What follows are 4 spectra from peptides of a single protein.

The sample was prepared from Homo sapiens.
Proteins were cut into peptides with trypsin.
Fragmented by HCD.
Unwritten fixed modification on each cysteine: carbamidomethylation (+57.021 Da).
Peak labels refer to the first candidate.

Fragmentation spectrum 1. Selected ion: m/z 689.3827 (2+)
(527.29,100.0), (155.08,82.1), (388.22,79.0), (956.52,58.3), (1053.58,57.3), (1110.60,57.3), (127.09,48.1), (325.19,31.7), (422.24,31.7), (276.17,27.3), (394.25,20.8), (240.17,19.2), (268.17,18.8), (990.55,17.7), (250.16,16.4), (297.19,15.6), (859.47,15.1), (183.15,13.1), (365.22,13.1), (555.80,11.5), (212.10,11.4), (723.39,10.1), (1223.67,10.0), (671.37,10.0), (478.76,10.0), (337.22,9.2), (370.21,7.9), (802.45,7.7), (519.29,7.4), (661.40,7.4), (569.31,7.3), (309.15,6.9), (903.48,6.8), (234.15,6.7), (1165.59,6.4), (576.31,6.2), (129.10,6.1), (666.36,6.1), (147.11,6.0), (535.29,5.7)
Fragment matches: 147.11 = y1 | 234.15 = y2 | 388.22 = y4 | 535.29 = y5 | 802.45 = y8 | 859.47 = y9 | 956.52 = y10 | 478.76 = y10 2+ | 1053.58 = y11 | 527.29 = y11 2+ | 1110.60 = y12 | 555.80 = y12 2+ | 1223.67 = y13 | 155.08 = b2 | 268.17 = b3 | 325.19 = b4 | 422.24 = b5 | 519.29 = b6 | 576.31 = b7 | 990.55 = b11 | 129.10 = y1-H2O | 370.21 = y4-H2O | 250.16 = b3-H2O | 127.09 = a2 | 240.17 = a3 | 297.19 = a4 | 394.25 = a5 | 309.15 = internal-GPPG | 365.22 = internal-PIGP | 569.31 = internal-PGIPGF
Suggested sequence: GPIGPPGIPGFPGSK (0.99)

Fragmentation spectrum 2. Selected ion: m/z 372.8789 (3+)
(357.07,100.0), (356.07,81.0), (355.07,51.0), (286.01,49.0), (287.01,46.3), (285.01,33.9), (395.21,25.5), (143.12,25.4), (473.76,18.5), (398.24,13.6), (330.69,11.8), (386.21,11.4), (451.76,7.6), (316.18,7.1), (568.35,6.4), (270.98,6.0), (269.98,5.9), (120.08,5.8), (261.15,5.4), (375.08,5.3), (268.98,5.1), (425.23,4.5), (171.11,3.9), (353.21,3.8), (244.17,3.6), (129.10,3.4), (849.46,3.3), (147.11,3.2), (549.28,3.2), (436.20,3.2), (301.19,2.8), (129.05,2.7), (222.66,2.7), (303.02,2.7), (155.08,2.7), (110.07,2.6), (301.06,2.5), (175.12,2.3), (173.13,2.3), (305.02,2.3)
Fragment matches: 147.11 = y1 | 244.17 = y2 | 301.19 = y3 | 398.24 = y4 | 568.35 = y6 | 353.21 = y7 2+ | 849.46 = y9 | 425.23 = y9 2+ | 473.76 = y10 2+ | 316.18 = y10 3+ | 171.11 = b2 | 549.28 = b6 | 129.10 = y1-H2O | 143.12 = a2 | 110.07 = imm H
Suggested sequence: GIPGSHGLPGPK (0.99)

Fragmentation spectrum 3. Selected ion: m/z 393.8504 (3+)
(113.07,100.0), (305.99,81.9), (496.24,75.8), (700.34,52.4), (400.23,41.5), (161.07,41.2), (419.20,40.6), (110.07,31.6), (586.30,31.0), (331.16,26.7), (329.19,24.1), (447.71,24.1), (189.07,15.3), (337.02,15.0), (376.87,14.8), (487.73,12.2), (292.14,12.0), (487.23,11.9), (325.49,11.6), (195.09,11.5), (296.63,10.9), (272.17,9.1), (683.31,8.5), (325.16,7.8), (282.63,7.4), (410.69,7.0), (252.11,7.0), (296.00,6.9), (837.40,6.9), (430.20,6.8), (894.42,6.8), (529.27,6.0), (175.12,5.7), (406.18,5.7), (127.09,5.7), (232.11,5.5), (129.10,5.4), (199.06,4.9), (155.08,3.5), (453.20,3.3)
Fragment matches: 175.12 = y1 | 272.17 = y2 | 329.19 = y3 | 400.23 = y4 | 529.27 = y5 | 586.30 = y6 | 700.34 = y7 | 837.40 = y8 | 419.20 = y8 2+ | 894.42 = y9 | 447.71 = y9 2+ | 496.24 = y10 2+ | 331.16 = y10 3+ | 189.07 = b2 | 683.31 = y7-NH3 | 410.69 = y8-NH3 2+ | 487.23 = y10-H2O 2+ | 487.73 = y10-NH3 2+ | 161.07 = a2 | 127.09 = internal-PG-CO | 155.08 = internal-PG | 195.09 = internal-GH | 252.11 = internal-HN | 292.14 = internal-PGH | 406.18 = internal-PGHN | 110.07 = imm H
Suggested sequence: GMPGHNGEAGPR (0.99)

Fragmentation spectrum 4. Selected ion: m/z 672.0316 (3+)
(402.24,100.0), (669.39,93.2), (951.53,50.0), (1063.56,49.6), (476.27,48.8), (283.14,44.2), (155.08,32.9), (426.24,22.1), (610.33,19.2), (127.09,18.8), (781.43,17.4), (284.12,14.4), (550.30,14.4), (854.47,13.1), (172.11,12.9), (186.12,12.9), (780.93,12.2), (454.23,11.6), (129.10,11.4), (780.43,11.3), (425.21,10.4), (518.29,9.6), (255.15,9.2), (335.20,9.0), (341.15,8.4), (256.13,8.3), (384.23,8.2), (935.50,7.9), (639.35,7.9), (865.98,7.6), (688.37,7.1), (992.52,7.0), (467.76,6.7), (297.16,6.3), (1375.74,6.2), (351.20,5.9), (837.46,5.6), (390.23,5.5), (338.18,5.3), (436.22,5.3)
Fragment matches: 402.24 = y4 | 669.39 = y7 | 335.20 = y7 2+ | 854.47 = y9 | 951.53 = y10 | 476.27 = y10 2+ | 1375.74 = y16 | 688.37 = y16 2+ | 780.93 = y18 2+ | 865.98 = y20 2+ | 155.08 = b2 | 341.15 = b4 | 454.23 = b5 | 639.35 = b7 | 935.50 = b11 | 992.52 = b12 | 1063.56 = b13 | 129.10 = y1-H2O | 384.23 = y4-H2O | 780.43 = y8-NH3 | 390.23 = y8-H2O 2+ | 467.76 = y10-NH3 2+ | 436.22 = b5-H2O | 127.09 = a2 | 256.13 = a3 | 426.24 = a5 | 186.12 = internal-GK | 283.14 = internal-PGQ | 297.16 = internal-PGAA | 425.21 = internal-PGAAGA | 550.30 = internal-PGQPGI | 781.43 = y18 2+ M+1
Suggested sequence: GPEGIGKPGAAGAPGQPGIPGTK (0.99)

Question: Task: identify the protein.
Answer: Collagen alpha-1(X) chain (COL10A1, Q03692).

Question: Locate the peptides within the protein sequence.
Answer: GPEGIGKPGAAGAPGQPGIPGTK (259-281), GIPGSHGLPGPK (350-361), GMPGHNGEAGPR (431-442), GPIGPPGIPGFPGSK (452-466).

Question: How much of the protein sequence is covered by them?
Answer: 62 of 680 amino acid residues (9%).